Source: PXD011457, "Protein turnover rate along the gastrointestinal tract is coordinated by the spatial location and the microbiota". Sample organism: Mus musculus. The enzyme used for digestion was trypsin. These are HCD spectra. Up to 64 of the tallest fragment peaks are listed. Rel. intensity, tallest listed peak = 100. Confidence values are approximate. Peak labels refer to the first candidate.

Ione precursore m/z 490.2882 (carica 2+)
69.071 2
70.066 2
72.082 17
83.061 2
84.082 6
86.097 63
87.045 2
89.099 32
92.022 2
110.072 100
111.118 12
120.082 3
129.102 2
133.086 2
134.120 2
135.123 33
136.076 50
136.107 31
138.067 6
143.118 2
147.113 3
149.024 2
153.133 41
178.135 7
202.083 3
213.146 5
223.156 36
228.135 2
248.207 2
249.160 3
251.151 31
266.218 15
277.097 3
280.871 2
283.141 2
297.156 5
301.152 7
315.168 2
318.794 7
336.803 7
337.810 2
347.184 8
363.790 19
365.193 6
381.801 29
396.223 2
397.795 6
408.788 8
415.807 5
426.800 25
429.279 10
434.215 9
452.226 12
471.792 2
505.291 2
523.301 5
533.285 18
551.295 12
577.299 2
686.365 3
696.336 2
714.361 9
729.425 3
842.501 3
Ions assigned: 153.133 y_1 +K(+6), 266.218 y_2 +L, 429.279 y_3 +Y, 729.425 y_6 +NSV, 251.151 b_2 +HL, 365.193 b_3 +N, 452.226 b_4 +S, 551.295 b_5 +V, 714.361 b_6 +Y, 135.123 y_1-H2O, 136.107 y_1-NH3, 248.207 y_2-H2O, 347.184 b_3-H2O, 434.215 b_4-H2O, 533.285 b_5-H2O, 223.156 a_2, 523.301 a_5, 686.365 a_6, 202.083 int. NS, 228.135 int. LN, 283.141 int. NSV-H2O, 297.156 int. LNS-H2O, 301.152 int. NSV, 315.168 int. LNS, 72.082 imm V, 86.097 imm L/I, 110.072 imm H, 136.076 imm Y
Candidates:
  HLNSVYLK(+6), 0.99
Calculated mass: 978.5594 Da
Error: +2.5 ppm
Cleavages seen: 6 of 7
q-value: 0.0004
Protein: CUB and zona pellucida-like domain-containing protein 1 (Cuzd1, P70412)
Taxon: Mus musculus
Neutral mass: 978.562 Da
Stretches of unproven order: H1-L2